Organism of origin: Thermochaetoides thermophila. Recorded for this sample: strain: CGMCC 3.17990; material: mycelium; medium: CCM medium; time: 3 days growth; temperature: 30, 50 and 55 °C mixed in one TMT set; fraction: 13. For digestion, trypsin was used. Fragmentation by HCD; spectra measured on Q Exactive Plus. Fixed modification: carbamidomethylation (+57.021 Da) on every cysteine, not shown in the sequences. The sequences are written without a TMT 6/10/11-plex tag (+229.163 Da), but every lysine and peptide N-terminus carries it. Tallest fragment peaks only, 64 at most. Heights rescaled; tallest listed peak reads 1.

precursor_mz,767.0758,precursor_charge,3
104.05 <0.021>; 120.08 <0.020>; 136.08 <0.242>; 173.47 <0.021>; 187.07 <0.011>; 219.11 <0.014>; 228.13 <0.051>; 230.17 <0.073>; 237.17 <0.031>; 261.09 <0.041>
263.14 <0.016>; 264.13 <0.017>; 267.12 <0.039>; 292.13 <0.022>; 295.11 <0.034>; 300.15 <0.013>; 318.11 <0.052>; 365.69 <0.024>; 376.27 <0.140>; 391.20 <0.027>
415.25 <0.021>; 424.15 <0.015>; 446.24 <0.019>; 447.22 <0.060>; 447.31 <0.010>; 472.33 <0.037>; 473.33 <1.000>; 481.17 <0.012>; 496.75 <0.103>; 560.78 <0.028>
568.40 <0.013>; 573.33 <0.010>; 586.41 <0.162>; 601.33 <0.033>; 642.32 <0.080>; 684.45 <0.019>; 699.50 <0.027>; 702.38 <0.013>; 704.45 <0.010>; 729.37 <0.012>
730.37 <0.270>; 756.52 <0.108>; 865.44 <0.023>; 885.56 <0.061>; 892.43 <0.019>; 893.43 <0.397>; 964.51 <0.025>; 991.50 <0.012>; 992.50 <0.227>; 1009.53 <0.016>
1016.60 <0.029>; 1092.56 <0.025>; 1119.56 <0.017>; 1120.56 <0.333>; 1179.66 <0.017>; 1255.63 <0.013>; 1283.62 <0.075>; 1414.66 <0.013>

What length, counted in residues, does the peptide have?
It has 15 residues.

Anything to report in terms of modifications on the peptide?
Modifications to report: none.

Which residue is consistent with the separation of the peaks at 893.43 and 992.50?
gap=99.07; residue=valine (V); residue mass=99.07

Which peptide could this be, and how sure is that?
ANWEYVQYMEGLLPK (confident, 99%)

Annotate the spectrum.
104.05 = immonium M | 136.08 = immonium Y | 187.07 = internal-EG | 228.13 = internal-VQ | 230.17 = cleaved tag | 237.17 = y2++ | 261.09 = internal-ME | 263.14 = internal-YV | 264.13 = internal-QY-CO | 267.12 = internal-YM-CO | 292.13 = internal-QY | 295.11 = internal-YM | 300.15 = internal-EGL | 318.11 = internal-MEG | 376.27 = y1+ | 391.20 = internal-YVQ | 415.25 = b2+ | 424.15 = internal-YME | 473.33 = y2+ | 481.17 = internal-YMEG | 568.40 = y3-H2O+ | 573.33 = a3+ | 586.41 = y3+ | 601.33 = b3+ | 699.50 = y4+ | 702.38 = a4+ | 730.37 = b4+ | 756.52 = y5+ | 865.44 = a5+ | 885.56 = y6+ | 893.43 = b5+ | 964.51 = a6+ | 991.50 = y14-NH3++ | 992.50 = b6+ | 1016.60 = y7+ | 1092.56 = a7+ | 1120.56 = b7+ | 1179.66 = y8+ | 1255.63 = a8+ | 1283.62 = b8+ | 1414.66 = b9+